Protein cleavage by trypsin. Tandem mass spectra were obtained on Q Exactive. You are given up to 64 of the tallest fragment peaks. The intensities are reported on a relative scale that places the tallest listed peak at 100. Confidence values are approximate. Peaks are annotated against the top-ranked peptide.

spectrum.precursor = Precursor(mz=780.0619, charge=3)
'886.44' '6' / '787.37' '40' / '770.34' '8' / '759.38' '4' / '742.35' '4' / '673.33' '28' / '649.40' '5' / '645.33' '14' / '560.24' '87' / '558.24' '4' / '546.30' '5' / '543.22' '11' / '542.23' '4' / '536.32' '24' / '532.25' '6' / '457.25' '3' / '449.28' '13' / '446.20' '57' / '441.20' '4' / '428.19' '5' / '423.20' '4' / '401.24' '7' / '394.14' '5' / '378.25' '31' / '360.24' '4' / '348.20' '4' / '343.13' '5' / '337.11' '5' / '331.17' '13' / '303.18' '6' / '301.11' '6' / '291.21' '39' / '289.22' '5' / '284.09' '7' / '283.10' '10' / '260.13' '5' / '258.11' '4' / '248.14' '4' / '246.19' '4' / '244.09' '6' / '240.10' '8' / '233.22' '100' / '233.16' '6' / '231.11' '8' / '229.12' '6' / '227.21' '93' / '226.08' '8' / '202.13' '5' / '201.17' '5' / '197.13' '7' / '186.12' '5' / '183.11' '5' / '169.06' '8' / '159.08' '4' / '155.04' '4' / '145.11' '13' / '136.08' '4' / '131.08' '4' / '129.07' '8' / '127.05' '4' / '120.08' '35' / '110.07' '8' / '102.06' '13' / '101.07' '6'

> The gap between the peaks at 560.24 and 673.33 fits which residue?
The gap comes to 113.09. The residue that fits is leucine or isoleucine (L/I), residue mass 113.08.

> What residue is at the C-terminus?
Lysine, symbol K.

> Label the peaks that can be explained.
291.21 = y1; 378.25 = y2; 449.28 = y3; 536.32 = y4; 649.40 = y5; 202.13 = b1; 331.17 = b2; 446.20 = b3; 560.24 = b4; 673.33 = b5; 787.37 = b6; 886.44 = b7; 360.24 = y2-H2O; 428.19 = b3-H2O; 542.23 = b4-H2O; 543.22 = b4-NH3; 770.34 = b6-NH3; 303.18 = a2; 532.25 = a4; 645.33 = a5; 759.38 = a6; 131.08 = int(SA-CO); 159.08 = int(SA); 226.08 = int(NE-H2O); 229.12 = int(VE); 240.10 = int(EQ-H2O); 244.09 = int(NE); 258.11 = int(EQ); 283.10 = int(EGN-H2O); 301.11 = int(EGN); 101.07 = imm(Q); 102.06 = imm(E); 120.08 = imm(F); 145.11 = tag ion

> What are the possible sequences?
[+144.1021]-GEDNINVVEGNEQFISASK[+144.1021] [99%]

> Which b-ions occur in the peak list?
b1, b2, b3, b4, b5, b6 and b7.